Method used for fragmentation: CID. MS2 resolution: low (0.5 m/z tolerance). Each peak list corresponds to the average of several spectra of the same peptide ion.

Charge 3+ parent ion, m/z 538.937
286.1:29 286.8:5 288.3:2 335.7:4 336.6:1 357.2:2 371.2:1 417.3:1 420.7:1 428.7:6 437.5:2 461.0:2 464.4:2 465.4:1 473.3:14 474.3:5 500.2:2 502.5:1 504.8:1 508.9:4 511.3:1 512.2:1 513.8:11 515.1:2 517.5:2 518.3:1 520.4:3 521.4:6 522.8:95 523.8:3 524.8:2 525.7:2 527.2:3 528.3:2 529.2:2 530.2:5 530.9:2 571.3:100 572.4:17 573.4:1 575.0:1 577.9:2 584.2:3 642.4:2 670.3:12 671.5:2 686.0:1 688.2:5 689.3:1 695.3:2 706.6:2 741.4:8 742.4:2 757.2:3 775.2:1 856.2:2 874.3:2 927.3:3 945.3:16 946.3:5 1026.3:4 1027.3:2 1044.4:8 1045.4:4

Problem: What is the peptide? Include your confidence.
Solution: DSEEGGLSVAVPGEIR [0.99]

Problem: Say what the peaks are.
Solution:
- y5²⁺, 286.1
- b9-H2O²⁺, 428.7
- b4, 461.0
- b10²⁺, 473.3
- b11-H2O²⁺, 513.8
- b11²⁺, 522.8
- y5 or b12²⁺, 571.3
- y13²⁺, 642.4
- y6, 670.3
- b7, 688.2
- b7 iso1, 689.3
- y7, 741.4
- y7 iso1, 742.4
- b8-H2O, 757.2
- b8, 775.2
- b9, 874.3
- b10, 945.3
- b10 iso1, 946.3
- b11, 1044.4
- b11 iso1, 1045.4

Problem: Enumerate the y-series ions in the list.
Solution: y5, y6, y7 and y13.

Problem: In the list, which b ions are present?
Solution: b4, b7, b8, b9, b10 and b11.

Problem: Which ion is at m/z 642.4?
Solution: m/z 642.4 is labelled y13²⁺, which refers to the last 13 residues (EGGLSVAVPGEIR), charge 2+.